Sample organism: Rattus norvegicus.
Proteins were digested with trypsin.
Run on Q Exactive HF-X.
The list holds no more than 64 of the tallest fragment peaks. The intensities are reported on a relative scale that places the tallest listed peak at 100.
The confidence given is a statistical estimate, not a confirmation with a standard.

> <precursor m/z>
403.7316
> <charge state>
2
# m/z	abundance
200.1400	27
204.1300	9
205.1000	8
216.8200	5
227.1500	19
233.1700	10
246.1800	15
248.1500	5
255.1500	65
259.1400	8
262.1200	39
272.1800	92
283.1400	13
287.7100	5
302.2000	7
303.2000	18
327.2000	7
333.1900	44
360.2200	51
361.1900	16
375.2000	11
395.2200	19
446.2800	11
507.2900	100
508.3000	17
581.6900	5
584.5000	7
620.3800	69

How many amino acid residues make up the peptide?
Residue count: 7.

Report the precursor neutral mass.
Applying (m/z − 1.00728) × 2 yields 805.449 Da.

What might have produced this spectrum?
WIFGGVK (0.99)

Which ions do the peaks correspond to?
[(246.1800, "y2"), (303.2000, "y3"), (360.2200, "y4"), (507.2900, "y5"), (620.3800, "y6"), (272.1800, "a2"), (395.2200, "prec-NH3^2"), (375.2000, "int IFGG")]

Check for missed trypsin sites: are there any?
The peptide contains none.